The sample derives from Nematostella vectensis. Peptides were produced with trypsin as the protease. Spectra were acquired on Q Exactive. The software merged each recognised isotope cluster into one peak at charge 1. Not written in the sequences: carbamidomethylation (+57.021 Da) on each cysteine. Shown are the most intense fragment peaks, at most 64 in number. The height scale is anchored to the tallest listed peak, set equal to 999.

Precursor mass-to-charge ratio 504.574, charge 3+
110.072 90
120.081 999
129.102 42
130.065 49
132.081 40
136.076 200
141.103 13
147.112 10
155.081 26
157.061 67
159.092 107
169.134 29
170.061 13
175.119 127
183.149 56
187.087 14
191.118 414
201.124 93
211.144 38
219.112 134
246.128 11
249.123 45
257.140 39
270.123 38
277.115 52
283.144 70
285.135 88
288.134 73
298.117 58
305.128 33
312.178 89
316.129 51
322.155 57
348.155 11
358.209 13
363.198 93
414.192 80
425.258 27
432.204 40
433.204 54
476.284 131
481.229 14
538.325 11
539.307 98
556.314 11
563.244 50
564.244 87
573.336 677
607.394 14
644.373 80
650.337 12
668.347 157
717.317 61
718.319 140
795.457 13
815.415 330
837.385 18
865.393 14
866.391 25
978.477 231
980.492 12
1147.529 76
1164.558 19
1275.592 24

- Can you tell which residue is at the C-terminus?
  Arginine, i.e. R.

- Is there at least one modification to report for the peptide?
  None.

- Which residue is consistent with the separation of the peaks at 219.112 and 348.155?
  Here the gap is 129.043, a match for glutamate (E) with its residue mass of 129.043.

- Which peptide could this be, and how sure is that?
  AFEWYFENIHR
Estimated confidence: almost certain, 99%

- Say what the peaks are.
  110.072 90 imm H
120.081 999 imm F
129.102 42 unknown
130.065 49 unknown
132.081 40 unknown
136.076 200 imm Y
141.103 13 unknown
147.112 10 unknown
155.081 26 unknown
157.061 67 unknown
159.092 107 imm W
169.134 29 unknown
170.061 13 unknown
175.119 127 y1
183.149 56 unknown
187.087 14 unknown
191.118 414 a2
201.124 93 unknown
211.144 38 unknown
219.112 134 b2
246.128 11 unknown
249.123 45 unknown
257.140 39 unknown
270.123 38 unknown
277.115 52 unknown
283.144 70 unknown
285.135 88 unknown
288.134 73 EW-CO internal
298.117 58 EW-H2O internal
305.128 33 unknown
312.178 89 y2
316.129 51 EW internal
322.155 57 unknown
348.155 11 b3
358.209 13 unknown
363.198 93 unknown
414.192 80 unknown
425.258 27 y3
432.204 40 unknown
433.204 54 unknown
476.284 131 unknown
481.229 14 y7-NH3²⁺
538.325 11 unknown
539.307 98 y4
556.314 11 unknown
563.244 50 unknown
564.244 87 unknown
573.336 677 unknown
607.394 14 unknown
644.373 80 unknown
650.337 12 y5-H2O
668.347 157 y5
717.317 61 unknown
718.319 140 unknown
795.457 13 unknown
815.415 330 y6
837.385 18 unknown
865.393 14 unknown
866.391 25 unknown
978.477 231 y7
980.492 12 unknown
1147.529 76 y8-NH3
1164.558 19 y8
1275.592 24 y9-H2O

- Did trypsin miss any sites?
  Missed cleavages: none.